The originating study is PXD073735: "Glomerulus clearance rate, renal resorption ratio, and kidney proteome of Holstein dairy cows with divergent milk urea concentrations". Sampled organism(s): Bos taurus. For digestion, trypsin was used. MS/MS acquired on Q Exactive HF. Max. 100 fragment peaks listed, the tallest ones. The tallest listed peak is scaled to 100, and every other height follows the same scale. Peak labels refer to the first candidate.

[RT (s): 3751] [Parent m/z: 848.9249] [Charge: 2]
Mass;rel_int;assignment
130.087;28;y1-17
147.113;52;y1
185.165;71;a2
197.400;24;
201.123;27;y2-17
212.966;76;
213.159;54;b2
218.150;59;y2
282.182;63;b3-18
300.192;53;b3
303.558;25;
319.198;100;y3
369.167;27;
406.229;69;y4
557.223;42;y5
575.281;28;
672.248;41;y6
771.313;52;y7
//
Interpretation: LVSLSAQNLVDC(+47.98)STAK (0.90)
Modified residues: trioxidation on C12 | Theoretical neutral mass: 1695.8349 Da | Share of listed intensity explained: 80% | Observed mass: 1695.835 Da